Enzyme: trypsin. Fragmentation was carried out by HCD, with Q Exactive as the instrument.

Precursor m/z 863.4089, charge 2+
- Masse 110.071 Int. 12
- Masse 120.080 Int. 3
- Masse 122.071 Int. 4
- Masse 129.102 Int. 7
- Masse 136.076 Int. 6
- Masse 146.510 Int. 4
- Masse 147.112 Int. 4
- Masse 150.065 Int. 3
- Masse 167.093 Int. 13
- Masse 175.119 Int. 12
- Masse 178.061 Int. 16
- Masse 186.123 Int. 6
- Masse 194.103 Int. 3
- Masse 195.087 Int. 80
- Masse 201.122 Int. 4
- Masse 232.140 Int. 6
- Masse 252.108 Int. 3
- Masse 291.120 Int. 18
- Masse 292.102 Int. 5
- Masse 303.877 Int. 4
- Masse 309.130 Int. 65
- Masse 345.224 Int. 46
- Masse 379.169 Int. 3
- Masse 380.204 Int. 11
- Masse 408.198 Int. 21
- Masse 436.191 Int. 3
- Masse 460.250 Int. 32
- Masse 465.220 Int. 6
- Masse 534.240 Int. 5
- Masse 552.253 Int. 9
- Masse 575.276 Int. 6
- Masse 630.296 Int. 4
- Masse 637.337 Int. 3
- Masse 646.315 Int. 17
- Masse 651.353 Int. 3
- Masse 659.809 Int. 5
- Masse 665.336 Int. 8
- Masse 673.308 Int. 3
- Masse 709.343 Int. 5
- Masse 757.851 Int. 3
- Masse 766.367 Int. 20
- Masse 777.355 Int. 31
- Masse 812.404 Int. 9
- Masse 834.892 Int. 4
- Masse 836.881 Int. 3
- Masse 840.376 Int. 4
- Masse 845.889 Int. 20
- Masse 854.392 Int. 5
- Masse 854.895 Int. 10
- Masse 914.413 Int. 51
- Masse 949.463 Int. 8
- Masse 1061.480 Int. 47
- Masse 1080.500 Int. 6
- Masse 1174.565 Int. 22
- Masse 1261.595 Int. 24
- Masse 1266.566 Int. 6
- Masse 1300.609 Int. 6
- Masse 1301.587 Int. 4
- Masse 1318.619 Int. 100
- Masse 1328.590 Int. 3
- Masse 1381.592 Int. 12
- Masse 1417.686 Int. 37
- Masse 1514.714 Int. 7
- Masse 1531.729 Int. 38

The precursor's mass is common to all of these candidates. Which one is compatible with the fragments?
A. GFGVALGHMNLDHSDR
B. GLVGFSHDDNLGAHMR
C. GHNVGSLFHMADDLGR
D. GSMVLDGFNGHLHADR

C, that is, GHNVGSLFHMADDLGR.

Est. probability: 0.99
Interpreted peaks: 175.12 is y1+ | 232.14 is y2+ | 345.22 is y3+ | 460.25 is y4+ | 575.28 is y5+ | 646.32 is y6+ | 777.36 is y7+ | 914.41 is y8+ | 1061.48 is y9+ | 1174.57 is y10+ | 1261.60 is y11+ | 1318.62 is y12+ | 659.81 is y12++ | 1417.69 is y13+ | 709.34 is y13++ | 1531.73 is y14+ | 766.37 is y14++ | 834.89 is y15++ | 195.09 is b2+ | 309.13 is b3+ | 408.20 is b4+ | 465.22 is b5+ | 552.25 is b6+ | 665.34 is b7+ | 812.40 is b8+ | 949.46 is b9+ | 1080.50 is b10+ | 1266.57 is b12+ | 1381.59 is b13+ | 1300.61 is y12-H2O+ | 1301.59 is y12-NH3+ | 1514.71 is y14-NH3+ | 757.85 is y14-NH3++ | 291.12 is b3-H2O+ | 292.10 is b3-NH3+ | 534.24 is b6-H2O+ | 167.09 is a2+ | 380.20 is a4+ | 637.34 is a7+ | 854.90 is precursor-NH3++ | 201.12 is internal SL | 252.11 is internal HN | 110.07 is H immonium | 120.08 is F immonium